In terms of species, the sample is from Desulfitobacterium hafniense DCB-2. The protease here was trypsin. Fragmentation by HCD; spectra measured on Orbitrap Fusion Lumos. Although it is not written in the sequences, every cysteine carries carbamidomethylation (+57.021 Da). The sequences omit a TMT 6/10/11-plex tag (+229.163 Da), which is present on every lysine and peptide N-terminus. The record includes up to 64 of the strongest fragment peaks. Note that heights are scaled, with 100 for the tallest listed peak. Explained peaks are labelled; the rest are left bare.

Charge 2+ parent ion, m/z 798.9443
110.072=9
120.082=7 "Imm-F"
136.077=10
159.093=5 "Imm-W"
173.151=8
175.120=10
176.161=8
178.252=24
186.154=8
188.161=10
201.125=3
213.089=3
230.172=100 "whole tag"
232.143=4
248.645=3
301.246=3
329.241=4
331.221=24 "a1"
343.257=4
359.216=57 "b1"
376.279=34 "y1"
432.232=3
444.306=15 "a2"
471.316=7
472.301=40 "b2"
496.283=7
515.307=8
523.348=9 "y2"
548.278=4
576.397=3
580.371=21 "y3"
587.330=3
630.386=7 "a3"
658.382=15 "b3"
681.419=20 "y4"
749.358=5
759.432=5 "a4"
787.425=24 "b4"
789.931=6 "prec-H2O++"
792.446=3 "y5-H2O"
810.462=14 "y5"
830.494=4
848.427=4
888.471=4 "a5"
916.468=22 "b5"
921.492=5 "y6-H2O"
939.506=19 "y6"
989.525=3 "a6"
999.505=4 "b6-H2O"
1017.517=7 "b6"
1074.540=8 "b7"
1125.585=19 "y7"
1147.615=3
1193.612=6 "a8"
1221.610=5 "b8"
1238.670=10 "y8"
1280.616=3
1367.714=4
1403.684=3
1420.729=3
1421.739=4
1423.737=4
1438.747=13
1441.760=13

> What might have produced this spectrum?
ELWEETGFK
Confidence: firm, 99%

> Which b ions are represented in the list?
b1, b2, b3, b4, b5, b6, b7 and b8.

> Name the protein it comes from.
Nudix hydrolase domain-containing protein (Dhaf_3823, B8FRS9), residues 348 to 356.